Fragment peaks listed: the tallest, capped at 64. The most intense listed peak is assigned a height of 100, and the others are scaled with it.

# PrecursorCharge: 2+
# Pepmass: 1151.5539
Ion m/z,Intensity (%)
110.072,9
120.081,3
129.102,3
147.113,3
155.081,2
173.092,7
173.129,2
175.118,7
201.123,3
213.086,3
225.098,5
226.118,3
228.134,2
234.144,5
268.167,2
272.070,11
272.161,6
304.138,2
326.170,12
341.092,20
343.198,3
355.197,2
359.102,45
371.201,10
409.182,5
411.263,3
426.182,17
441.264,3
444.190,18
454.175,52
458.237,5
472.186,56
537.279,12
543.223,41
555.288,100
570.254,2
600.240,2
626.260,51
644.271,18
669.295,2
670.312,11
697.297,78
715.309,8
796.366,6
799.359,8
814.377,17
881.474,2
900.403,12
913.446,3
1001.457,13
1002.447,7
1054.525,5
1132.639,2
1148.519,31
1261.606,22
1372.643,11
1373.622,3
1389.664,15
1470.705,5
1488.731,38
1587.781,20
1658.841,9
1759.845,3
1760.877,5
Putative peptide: C[+57.0215]Q[-17.0265]SLATAVVQLFTTEDPSHSK
Probability: 75%
Neutral mass: 2301.093 Da
Fragment annotation: 555.29 [y5] | 697.30 [b7-H2O] | 472.19 [b4] | 454.18 [b4-H2O] | 626.26 [b6-H2O] | 359.10 [b3] | 543.22 [b5] | 1488.73 [y13] | 1148.52 [y10] | 1261.61 [y11] | 341.09 [b3-H2O] | 444.19 [a4] | 644.27 [b6] | 814.38 [b8] | 1389.66 [y12] | 1001.46 [y9] | 537.28 [y5-H2O] | 900.40 [y8] | 272.07 [b2] | 1372.64 [y12-NH3] | 670.31 [y6] | 371.20 [y3] | 1658.84 [y15] | 110.07 [Imm-H] | 715.31 [b7] | 799.36 [y7] | 173.09 [AT internal] | 272.16 [SLA internal] | 796.37 [b8-H2O] | 234.14 [y2] | 409.18 [PSHS internal] | 458.24 [y4] | 225.10 [SH internal] | 120.08 [Imm-F] | 913.45 [b9] | 201.12 [SL internal] | 343.20 [ATAV internal] | 129.10 [y1-H2O] | 213.09 [DP internal] | 147.11 [y1] | 228.13 [VQ internal] | 155.08 [AT-H2O internal] | 173.13 [SL-CO internal]

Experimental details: The study's record names Spodoptera frugiperda and Trichoplusia ni. Sample details: strain: Sf21; material: cells; extract: tryptic peptides, high pH reversed-phase prefractionated; method: MaxQuant Andromeda peak list, HCD FTMS. Enzyme: trypsin. Fragments with a clear isotope pattern were recalculated as singly charged ions.